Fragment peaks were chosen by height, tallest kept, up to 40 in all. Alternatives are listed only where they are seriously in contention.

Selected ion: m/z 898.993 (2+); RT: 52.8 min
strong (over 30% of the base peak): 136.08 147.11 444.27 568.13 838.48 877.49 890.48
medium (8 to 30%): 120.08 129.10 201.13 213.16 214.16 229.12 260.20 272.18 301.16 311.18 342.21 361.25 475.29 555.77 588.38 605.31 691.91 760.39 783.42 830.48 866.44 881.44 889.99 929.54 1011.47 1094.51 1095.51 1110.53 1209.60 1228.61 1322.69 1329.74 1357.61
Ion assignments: y1 (147.11); y2 (260.20); y3 (361.25); y4 (475.29); y5 (588.38); y12++ (691.91); b9 (1011.47); b10 (1110.53); b10++ (555.77); b11 (1209.60); b11++ (605.31); b12 (1322.69); y1-H2O (129.10); b14-H2O++ (760.39); precursor-H2O++ (889.99); precursor-NH3++ (890.48)
Peptide matches: {"[Carbamyl]-GAQDRPVEDVVINTIK": "50%"}
Precursor neutral mass: 1795.971 Da

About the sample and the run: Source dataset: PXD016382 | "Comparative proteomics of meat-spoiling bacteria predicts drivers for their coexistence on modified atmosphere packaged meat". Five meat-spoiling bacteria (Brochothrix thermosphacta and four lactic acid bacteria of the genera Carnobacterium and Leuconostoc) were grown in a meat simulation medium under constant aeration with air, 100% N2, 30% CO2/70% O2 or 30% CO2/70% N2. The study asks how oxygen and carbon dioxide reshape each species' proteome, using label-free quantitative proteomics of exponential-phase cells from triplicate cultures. Sample details: material: bacterial cells; medium: meat simulation medium; time: exponential growth phase. Cleaved with trypsin. Instrument used: Q Exactive HF-X. Fragmentation used: HCD.